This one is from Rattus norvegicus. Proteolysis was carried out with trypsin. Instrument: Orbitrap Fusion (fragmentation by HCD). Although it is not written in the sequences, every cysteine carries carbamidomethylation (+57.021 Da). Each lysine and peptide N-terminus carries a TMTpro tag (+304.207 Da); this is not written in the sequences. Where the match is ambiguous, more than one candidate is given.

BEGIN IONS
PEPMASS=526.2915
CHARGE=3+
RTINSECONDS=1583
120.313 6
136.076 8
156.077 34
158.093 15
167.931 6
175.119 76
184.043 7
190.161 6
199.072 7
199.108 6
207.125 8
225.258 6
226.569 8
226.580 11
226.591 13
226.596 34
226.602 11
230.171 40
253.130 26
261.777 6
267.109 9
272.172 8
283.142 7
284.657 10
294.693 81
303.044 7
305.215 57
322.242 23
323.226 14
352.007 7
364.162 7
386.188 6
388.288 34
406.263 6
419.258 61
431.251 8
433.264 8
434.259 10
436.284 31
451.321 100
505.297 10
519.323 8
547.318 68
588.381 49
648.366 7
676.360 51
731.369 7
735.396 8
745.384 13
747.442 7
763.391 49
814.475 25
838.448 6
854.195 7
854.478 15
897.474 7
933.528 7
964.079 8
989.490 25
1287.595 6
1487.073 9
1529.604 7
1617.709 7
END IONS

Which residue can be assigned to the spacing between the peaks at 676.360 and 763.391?
Gap of 87.031 observed, consistent with residue mass 87.032 for serine (S).

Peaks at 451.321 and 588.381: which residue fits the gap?
Observed difference: 137.060. Matching residue: histidine (H). Residue mass: 137.059.

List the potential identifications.
NQESPEHK - 98%

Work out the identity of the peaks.
267.109 = int(EH), 294.693 = y_2^2+, 305.215 = whole tag, 364.162 = int(PEH), 419.258 = b_1, 451.321 = y_1, 519.323 = a_2, 547.318 = b_2, 588.381 = y_2, 648.366 = a_3, 676.360 = b_3, 735.396 = a_4, 745.384 = b_4-H2O, 763.391 = b_4, 814.475 = y_4, 989.490 = b_6

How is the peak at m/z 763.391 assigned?
m/z 763.391 is labelled b_4, which refers to the first 4 residues (NQES), charge 1+.